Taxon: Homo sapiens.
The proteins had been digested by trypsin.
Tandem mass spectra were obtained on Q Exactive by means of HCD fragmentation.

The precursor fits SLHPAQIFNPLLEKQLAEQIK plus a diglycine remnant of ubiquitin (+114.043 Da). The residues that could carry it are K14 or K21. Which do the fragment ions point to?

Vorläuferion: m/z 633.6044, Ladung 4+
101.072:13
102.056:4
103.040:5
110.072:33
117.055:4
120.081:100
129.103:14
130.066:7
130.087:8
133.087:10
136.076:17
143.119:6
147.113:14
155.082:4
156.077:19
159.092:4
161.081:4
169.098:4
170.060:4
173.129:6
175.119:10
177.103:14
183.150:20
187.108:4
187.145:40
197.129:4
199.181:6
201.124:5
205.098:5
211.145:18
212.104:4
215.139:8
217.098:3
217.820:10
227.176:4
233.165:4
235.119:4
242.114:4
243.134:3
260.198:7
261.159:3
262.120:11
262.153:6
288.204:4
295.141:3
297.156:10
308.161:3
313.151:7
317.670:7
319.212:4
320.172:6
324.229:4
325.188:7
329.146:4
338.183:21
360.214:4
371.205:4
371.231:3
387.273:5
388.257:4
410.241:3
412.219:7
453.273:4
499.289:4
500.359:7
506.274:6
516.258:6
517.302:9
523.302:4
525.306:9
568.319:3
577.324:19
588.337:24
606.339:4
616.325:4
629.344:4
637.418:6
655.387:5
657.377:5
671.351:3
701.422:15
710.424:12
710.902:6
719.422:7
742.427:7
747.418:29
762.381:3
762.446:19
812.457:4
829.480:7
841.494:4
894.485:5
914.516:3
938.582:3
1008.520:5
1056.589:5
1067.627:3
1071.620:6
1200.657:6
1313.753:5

The observation of y1 at 147.113, y5 at 588.337 and y6 at 701.422 is consistent with K14 and inconsistent with K21. Result: site K14, SLHPAQIFNPLLEK[GG]QLAEQIK.

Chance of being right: 99%
Matched peaks: 120.081 is F immonium, 110.072 is H immonium, 747.418 is b7, 588.337 is y5, 338.183 is b3, 183.150 is internal PL-CO, 762.446 is y12²⁺, 211.145 is internal PL, 701.422 is y6, 129.103 is y1-H2O, 147.113 is y1, 101.072 is Q immonium, 262.120 is internal FN, 297.156 is internal PAQ, 517.302 is y4, 215.139 is internal LE-CO, 130.087 is y1-NH3, 260.198 is y2, 317.670 is b6²⁺, 719.422 is a7, 325.188 is internal NPL, 829.480 is y7, 506.274 is b5, 199.181 is internal LL-CO, 1071.620 is y8, 173.129 is a2, 320.172 is b3-H2O, 1200.657 is y9, 657.377 is y10²⁺, 1313.753 is y10, 201.124 is b2, 894.485 is b8, 329.146 is internal AEQ, 453.273 is internal PLLE, 629.344 is precursor-NH3⁴⁺, 812.457 is y7-NH3, 235.119 is internal HP, 616.325 is b6-H2O, 371.205 is internal K[GG]Q, 102.056 is E immonium, 324.229 is internal PLL, 388.257 is y3, 233.165 is internal IF-CO, 169.098 is internal PA, 212.104 is internal NP, 499.289 is y4-H2O, 227.176 is internal LL, 410.241 is internal PAQI, 568.319 is b14³⁺, 261.159 is internal IF, 671.351 is internal PAQIFN, 243.134 is internal LE, 371.231 is y3-NH3